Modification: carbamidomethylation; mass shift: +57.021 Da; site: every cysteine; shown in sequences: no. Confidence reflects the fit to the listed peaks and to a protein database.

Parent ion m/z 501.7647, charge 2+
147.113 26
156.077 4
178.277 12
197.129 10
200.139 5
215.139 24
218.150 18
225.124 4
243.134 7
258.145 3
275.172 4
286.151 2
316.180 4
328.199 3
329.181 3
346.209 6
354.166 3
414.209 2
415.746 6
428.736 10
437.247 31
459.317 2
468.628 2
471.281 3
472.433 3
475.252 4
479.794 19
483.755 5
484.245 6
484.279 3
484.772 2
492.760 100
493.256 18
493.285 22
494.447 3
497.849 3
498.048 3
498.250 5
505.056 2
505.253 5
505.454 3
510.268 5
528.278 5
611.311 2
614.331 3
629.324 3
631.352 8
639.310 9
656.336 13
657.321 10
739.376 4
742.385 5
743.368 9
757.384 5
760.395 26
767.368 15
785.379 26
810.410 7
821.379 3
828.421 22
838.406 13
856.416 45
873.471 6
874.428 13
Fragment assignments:
m/z 147.113: y1
m/z 200.139: y2-H2O
m/z 215.139: a2
m/z 218.150: y2
m/z 225.124: b2-H2O
m/z 243.134: b2
m/z 286.151: ER internal
m/z 316.180: y5^2
m/z 328.199: y3-H2O
m/z 329.181: y3-NH3
m/z 346.209: y3
m/z 354.166: b3-H2O
m/z 414.209: REQ internal
m/z 437.247: y7^2
m/z 475.252: y4
m/z 492.760: parent-H2O^2
m/z 493.256: parent-NH3^2
m/z 510.268: b4-H2O
m/z 528.278: b4
m/z 614.331: y5-NH3
m/z 629.324: a5
m/z 631.352: y5
m/z 639.310: b5-H2O
m/z 657.321: b5
m/z 742.385: y6-H2O
m/z 743.368: y6-NH3
m/z 757.384: a6
m/z 760.395: y6
m/z 767.368: b6-H2O
m/z 785.379: b6
m/z 828.421: a7
m/z 838.406: b7-H2O
m/z 856.416: b7
m/z 873.471: y7
What it could be:
  ELEREQAK - 0.99
Modified residues: none | Molecular formula: C41H71N13O16 | Theoretical neutral mass: 1001.5142 Da | Matched intensity: 72% | Cleavages seen: 7 of 7 | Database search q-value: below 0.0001 | Protein match: Protein ENL (MLLT1, Q03111) | Species: Homo sapiens | Stretches of unproven order: none

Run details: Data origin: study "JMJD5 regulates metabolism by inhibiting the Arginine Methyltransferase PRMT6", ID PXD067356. Species in the dataset: Homo sapiens and Mus musculus. Conditions of this sample: genotype: JMJD5 wild type. The peptides result from digestion with trypsin. For these measurements the instrument was Orbitrap Fusion Lumos and fragmentation was done by HCD.